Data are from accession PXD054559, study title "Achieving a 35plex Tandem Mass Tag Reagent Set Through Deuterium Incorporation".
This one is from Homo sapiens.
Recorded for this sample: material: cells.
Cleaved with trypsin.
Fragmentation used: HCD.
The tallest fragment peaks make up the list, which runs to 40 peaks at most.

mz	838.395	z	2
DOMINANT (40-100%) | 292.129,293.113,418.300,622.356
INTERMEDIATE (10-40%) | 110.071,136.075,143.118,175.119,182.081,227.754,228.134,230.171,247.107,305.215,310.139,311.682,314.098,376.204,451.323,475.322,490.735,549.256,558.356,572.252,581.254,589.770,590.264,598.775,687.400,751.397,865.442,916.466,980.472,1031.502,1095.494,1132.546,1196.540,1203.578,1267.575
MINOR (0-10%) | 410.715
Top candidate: [TMTpro]-LGM[Oxidation]ENDDTAVQY (0.99)
Modified residues: a TMTpro tag on the N-terminus and oxidation on M3
Molecular formula: C64[13C]7H111N15[15N]2O27S
Theoretical neutral mass: 1674.7732 Da
Intensity explained: 71%
Backbone bonds with an ion: 11 of 11
Protein match: Cleavage stimulation factor subunit 1 (CSTF1, Q05048)
Residues: 56-67
Neutral mass: 1674.775 Da
Residues whose order the peaks leave open: none
Fragment ions:
mz,ion
136.08,Imm-Y
182.08,y1
228.13,int(VQ)
292.13,y2-H2O
293.11,y2-NH3
305.22,tag ion
310.14,y2
418.30,b1
475.32,b2
558.36,b3-CH4SO
622.36,b3
687.40,b4-CH4SO
751.40,b4
865.44,b5
916.47,b6-CH4SO
980.47,b6
1031.50,b7-CH4SO
1095.49,b7
1132.55,b8-CH4SO
1196.54,b8
1203.58,b9-CH4SO
1267.58,b9